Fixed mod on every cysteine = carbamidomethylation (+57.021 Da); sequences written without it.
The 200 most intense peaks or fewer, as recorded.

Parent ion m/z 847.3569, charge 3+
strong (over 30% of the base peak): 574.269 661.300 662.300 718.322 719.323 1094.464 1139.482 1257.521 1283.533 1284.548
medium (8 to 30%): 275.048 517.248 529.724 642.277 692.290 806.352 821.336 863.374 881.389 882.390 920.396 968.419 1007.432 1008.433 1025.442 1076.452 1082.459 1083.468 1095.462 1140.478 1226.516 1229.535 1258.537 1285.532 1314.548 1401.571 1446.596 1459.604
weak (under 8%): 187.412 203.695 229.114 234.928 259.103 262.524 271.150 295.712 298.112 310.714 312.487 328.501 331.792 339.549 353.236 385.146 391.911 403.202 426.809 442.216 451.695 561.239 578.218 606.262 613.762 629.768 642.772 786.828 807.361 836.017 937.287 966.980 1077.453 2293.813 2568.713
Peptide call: RGGGGGGYGSGGSSYGSGGGSYGSGGGGGGGR
Estimated confidence: firm
Precursor error: +1.3 ppm
Backbone bonds with an ion: 20 of 31
Protein: Keratin, type II cytoskeletal 1 (KRT1, P04264)
Position in protein: 518-549
Neutral mass: 2539.049 Da
Ions assigned: 403.202 y(5), 517.248 y(7) +GG, 574.269 y(8) +G, 661.300 y(9) +S, 718.322 y(10) +G, 881.389 y(11) +Y, 968.419 y(12) +S, 1025.442 y(13) +G, 1082.459 y(14) +G, 1139.482 y(15) +G, 1226.516 y(16) +S, 613.762 y(16)^2, 1283.533 y(17) +G, 642.277 y(17)^2, 1446.596 y(18) +Y, 271.150 b(3) +RGG, 442.216 b(6) +GGG, 662.300 b(8) +GY, 806.352 b(10) +GS, 863.374 b(11) +G, 920.396 b(12) +G, 1007.432 b(13) +S, 1094.464 b(14) +S, 1257.521 b(15) +Y, 1314.548 b(16) +G, 1401.571 b(17) +S, 786.828 b(20)^2 +GGG, 561.239 y(15)-H2O^2, 451.695 b(12)-H2O^2, 1076.452 b(14)-H2O, 692.290 b(17)-H2O^2, 821.336 b(21)-H2O^2, 1229.535 a(15), 259.103 int. GSGG, 719.323 y(10) isotope, 807.361 b(10) isotope, 882.390 y(11) isotope, 1008.433 b(13) isotope, 1077.453 b(14)-H2O isotope, 1083.468 y(14) isotope, 1095.462 b(14) isotope, 1140.478 y(15) isotope

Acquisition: The material is from Homo sapiens. Sample details: strain: A549; material: cells; treatment: TNF-alpha; extract: FLAG-TNF receptor complex pull-down, in-gel digestion; method: SILAC labelling; fraction: 7. These are HCD spectra.